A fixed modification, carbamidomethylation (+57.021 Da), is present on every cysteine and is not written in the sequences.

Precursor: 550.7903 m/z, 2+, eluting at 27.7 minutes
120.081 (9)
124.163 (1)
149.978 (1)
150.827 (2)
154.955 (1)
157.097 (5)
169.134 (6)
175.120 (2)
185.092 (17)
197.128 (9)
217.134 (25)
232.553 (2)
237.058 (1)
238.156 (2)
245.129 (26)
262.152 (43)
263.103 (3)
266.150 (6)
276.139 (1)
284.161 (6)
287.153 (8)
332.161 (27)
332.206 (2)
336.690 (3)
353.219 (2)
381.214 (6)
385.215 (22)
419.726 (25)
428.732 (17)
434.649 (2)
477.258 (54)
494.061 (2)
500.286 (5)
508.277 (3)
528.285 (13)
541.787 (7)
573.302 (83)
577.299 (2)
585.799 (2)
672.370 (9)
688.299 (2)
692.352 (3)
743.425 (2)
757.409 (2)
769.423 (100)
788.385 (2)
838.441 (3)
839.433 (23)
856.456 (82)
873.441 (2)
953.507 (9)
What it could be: {"FPSPVPVDSR": "99%"}
Calculated mass: 1099.5662 Da
Bond coverage: 7 of 9
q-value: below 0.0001
Protein: Putative enoyl-CoA hydratase 1 (FEAC_13640, A0A0D8FX69)
Organism: Ferrimicrobium acidiphilum
Measured neutral mass: 1099.566 Da
Residues whose order the peaks leave open: P6-D8
Fragment assignments: 120.081 (immonium F); 157.097 (PS-CO internal); 169.134 (PV-CO internal); 175.120 (y1); 185.092 (PS internal); 197.128 (PV internal); 217.134 (a2); 245.129 (b2); 262.152 (y2); 266.150 (SPV-H2O internal); 284.161 (SPV internal); 287.153 (y5++); 332.161 (b3); 336.690 (y6++); 381.214 (PSPV internal); 385.215 (y7++); 419.726 (y8-H2O++); 428.732 (y8++); 477.258 (y9++); 500.286 (a5); 508.277 (PVPVD internal); 528.285 (b5); 541.787 (precursor-H2O++); 573.302 (y5); 672.370 (y6); 769.423 (y7); 838.441 (y8-H2O); 839.433 (b8); 856.456 (y8); 953.507 (y9)

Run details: Origin (species): Ferrimicrobium acidiphilum DSM 19497. Sample details: strain: DSM 19497; material: cells. Enzyme: trypsin. The instrument in this experiment was Orbitrap Fusion; ions were fragmented by HCD.